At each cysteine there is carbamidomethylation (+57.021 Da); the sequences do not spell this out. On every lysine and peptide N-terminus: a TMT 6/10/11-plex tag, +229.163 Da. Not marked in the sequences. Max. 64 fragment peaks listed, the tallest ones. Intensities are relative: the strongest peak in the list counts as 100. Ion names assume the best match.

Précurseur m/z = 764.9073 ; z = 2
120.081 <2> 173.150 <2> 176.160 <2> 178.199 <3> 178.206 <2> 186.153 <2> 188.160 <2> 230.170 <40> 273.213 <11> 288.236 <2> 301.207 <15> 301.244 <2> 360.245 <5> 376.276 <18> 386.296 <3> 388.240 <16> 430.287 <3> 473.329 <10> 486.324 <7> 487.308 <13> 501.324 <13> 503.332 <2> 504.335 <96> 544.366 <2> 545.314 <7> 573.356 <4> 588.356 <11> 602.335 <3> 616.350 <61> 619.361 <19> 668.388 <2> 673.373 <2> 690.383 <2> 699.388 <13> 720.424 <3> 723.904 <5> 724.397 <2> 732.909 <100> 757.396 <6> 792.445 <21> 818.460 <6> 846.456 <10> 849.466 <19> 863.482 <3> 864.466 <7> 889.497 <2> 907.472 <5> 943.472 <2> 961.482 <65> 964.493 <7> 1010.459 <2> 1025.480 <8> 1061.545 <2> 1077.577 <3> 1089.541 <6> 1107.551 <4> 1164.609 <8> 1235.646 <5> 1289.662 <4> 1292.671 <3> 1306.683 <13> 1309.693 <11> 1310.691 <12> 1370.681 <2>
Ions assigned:
- 376.276: y_1+ +K
- 504.335: y_2+ +Q
- 619.361: y_3+ +N[Deamidated]
- 301.207: b_1+ +A
- 388.240: b_2+ +S
- 501.324: b_3+ +L
- 616.350: b_4+ +D
- 1025.480: b_7+ +M[Oxidation]FN[Deamidated]
- 486.324: y_2-H2O+
- 487.308: y_2-NH3+
- 602.335: y_3-NH3+
- 849.466: y_5-CH4SO+
- 964.493: y_6-CH4SO+
- 1077.577: y_7-CH4SO+
- 1164.609: y_8-CH4SO+
- 699.388: b_5-CH4SO+
- 846.456: b_6-CH4SO+
- 961.482: b_7-CH4SO+
- 1089.541: b_8-CH4SO+
- 273.213: a_1+
- 360.245: a_2+
- 473.329: a_3+
- 588.356: a_4+
- 732.909: precursor-CH4SO++
- 120.081: imm(F)
- 230.170: intact tag
Best candidate: ASLDM[Oxidation]FN[Deamidated]QK
Match confidence: firm, 99%
Runners-up: none
Modified residues: oxidation on M5 and deamidation on N7; Molecular formula: C61[13C]8H111N13[15N]2O21S; Error: -0.5 ppm; Bonds covered: 7 of 8; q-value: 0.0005; Source protein: Hydroxymethylglutaryl-CoA synthase, mitochondrial (Hmgcs2, P54869); Organism: Mus musculus; Precursor neutral mass: 1527.800 Da; Order not fixed by the main ion series: M5-F6

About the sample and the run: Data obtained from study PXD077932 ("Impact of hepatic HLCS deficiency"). Sample source (organism): Mus musculus. Experimental condition: run type: fraction series; material: liver; genotype: Hlcs floxed; time: 24 h fasted; tmt mix: eGFP-injected control and iCre-injected Hlcs liver knockout; fraction: 1. Protein cleavage by trypsin. The fragmentation method was HCD, and the measurements were made on Orbitrap Fusion Lumos.